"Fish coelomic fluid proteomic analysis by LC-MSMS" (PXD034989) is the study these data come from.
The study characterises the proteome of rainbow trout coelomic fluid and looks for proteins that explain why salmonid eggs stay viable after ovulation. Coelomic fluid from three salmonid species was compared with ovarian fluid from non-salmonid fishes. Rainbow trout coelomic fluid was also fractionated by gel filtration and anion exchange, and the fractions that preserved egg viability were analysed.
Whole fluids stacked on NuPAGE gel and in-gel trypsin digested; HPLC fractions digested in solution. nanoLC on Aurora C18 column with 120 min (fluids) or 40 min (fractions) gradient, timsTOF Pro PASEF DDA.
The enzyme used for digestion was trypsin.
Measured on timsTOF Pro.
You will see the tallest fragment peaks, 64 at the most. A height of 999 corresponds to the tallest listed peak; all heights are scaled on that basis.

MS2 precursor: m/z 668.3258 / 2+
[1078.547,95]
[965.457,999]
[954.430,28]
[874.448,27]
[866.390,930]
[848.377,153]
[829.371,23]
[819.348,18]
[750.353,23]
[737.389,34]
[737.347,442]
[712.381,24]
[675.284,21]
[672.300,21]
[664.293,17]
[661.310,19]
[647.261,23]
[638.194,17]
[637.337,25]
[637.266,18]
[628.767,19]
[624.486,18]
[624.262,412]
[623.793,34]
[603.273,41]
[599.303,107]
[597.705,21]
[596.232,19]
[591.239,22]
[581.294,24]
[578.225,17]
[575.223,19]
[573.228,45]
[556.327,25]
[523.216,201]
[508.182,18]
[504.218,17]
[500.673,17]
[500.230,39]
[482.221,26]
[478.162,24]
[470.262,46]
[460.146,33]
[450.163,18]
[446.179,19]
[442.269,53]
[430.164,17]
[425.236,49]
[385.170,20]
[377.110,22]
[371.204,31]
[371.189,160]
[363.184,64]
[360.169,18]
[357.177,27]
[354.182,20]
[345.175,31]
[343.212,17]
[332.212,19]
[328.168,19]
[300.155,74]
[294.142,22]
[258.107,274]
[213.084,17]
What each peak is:
b3	258.107
internal-GEI	300.155
y3-H2O	345.175
y6-H2O^2+	360.169
y3	363.184
b4	371.189
internal-C[Carbamidomethyl]SE	377.110
b5	470.262
y4	523.216
b6-H2O	581.294
b6	599.303
y11-H2O^2+	623.793
y5	624.262
b7	712.381
y6	737.347
y7-H2O	848.377
y7	866.390
y8	965.457
y9	1078.547
Suggested sequence: AGEIVEITC[Carbamidomethyl]SEK
Confidence in the match: almost certain
Mods: carbamidomethylation on C9 | Calculated monoisotopic mass: 1334.6388 Da | Precursor mass error: -1.3 ppm | Share of listed intensity explained: 79% | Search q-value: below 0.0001 | Source protein: Complement factor H-like isoform X1 (LOC113064969, A0A6P6M5B8) | Position in protein: 936-947 | Observed mass: 1334.637 Da | Stretches of unproven order: A1-E3, S10-K12